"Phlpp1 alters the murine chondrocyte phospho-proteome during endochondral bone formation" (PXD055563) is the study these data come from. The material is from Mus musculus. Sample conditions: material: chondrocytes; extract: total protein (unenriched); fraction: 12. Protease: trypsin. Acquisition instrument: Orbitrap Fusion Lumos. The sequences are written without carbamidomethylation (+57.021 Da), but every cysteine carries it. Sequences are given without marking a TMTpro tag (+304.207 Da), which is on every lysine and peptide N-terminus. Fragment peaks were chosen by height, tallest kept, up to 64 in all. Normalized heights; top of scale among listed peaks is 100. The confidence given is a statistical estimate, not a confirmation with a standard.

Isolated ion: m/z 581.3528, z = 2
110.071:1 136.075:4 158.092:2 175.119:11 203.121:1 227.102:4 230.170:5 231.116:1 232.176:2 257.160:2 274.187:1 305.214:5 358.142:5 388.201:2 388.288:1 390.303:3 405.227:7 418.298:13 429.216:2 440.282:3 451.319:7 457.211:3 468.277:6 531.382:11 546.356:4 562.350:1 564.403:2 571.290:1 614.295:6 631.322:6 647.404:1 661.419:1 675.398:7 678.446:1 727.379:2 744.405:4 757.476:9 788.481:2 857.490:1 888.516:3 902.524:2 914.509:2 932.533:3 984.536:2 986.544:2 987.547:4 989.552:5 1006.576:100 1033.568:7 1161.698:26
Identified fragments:
* 175.119 = y1
* 274.187 = y2
* 405.227 = y3
* 631.322 = y5
* 744.405 = y6
* 418.298 = b1
* 531.382 = b2
* 757.476 = b4
* 888.516 = b5
* 158.092 = y1-NH3
* 257.160 = y2-NH3
* 388.201 = y3-NH3
* 614.295 = y5-NH3
* 727.379 = y6-NH3
* 390.303 = a1
* 1161.698 = parent
* 358.142 = int(PEM)
* 457.211 = int(PEMV)
* 305.214 = whole tag
Match: LLPEMVR
How sure: 0.99
Formula: C46[13C]7H93N11[15N]2O13S
Calculated monoisotopic mass: 1160.6912 Da
Mass error: -0.1 ppm
Backbone bonds with an ion: 5 of 6
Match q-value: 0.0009
Further peaks fit a co-eluting peptide: LQELNYNLK (3+, m/z 581.68): y1 451.319, b2 546.356, y2 564.403, b3 675.398, y3 678.446, b4 788.481, b5 902.524